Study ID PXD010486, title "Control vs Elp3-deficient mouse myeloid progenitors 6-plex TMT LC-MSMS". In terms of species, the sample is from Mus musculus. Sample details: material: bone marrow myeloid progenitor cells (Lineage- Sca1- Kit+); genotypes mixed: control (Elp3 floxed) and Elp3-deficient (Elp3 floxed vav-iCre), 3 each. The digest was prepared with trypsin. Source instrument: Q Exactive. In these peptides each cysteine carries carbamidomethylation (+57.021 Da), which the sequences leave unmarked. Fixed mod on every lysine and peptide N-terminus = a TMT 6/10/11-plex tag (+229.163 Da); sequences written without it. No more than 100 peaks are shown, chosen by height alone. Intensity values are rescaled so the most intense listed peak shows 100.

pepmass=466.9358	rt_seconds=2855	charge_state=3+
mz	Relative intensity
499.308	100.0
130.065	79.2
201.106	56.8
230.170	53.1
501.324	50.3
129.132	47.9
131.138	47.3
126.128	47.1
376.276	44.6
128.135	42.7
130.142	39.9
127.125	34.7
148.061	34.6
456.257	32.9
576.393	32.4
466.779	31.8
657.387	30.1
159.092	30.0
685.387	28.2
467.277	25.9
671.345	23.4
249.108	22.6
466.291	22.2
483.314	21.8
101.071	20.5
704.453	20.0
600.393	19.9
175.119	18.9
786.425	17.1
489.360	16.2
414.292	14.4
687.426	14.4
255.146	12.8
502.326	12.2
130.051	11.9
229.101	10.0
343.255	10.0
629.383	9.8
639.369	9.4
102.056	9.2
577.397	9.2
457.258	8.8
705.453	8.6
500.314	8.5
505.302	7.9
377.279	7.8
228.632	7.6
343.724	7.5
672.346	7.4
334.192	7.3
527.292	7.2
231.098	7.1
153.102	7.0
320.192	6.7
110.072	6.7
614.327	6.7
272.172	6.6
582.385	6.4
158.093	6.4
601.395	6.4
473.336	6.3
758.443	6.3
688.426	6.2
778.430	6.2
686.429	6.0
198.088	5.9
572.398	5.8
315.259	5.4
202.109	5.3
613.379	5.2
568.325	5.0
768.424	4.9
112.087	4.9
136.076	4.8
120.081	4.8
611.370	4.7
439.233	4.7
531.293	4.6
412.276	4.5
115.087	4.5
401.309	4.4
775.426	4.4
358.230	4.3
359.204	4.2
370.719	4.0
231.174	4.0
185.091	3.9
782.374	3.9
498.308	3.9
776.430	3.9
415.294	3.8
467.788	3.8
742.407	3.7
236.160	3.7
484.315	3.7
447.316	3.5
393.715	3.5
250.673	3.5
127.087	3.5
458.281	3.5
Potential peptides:
1. IASVQGSAPSPR 99%
PTMs: only the fixed ones | Molecular formula: C57[13C]4H104N17[15N]O19 | Precursor error: +1.9 ppm | Intensity explained: 43% | Bonds covered: 11 of 11 | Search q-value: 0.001 | Protein: E3 SUMO-protein ligase RanBP2 (Ranbp2, Q9ERU9) | Location: 12-23 | Species: Mus musculus | Precursor neutral mass: 1397.786 Da | Peptide ends: one end was not made by the enzyme | Residues whose order the peaks leave open: none
Marked peaks: 101.071 = imm. Q; 112.087 = imm. R-NH3; 126.128 = reporter ion; 127.125 = reporter ion; 128.135 = reporter ion; 129.132 = reporter ion; 130.142 = reporter ion; 131.138 = reporter ion; 158.093 = y1-NH3; 175.119 = y1; 228.632 = y4²⁺; 230.170 = tag ion; 231.174 = tag ion isotope; 255.146 = y2-NH3; 272.172 = y2; 315.259 = a1; 343.255 = b1; 359.204 = y3; 414.292 = b2; 415.294 = b2 isotope; 439.233 = y4-NH3; 456.257 = y4; 457.258 = y4 isotope; 483.314 = b3-H2O; 484.315 = b3-H2O isotope; 501.324 = b3; 502.326 = b3 isotope; 527.292 = y5; 572.398 = a4; 582.385 = b4-H2O; 600.393 = b4; 601.395 = b4 isotope; 614.327 = y6; 671.345 = y7; 672.346 = y7 isotope; 782.374 = y8-NH3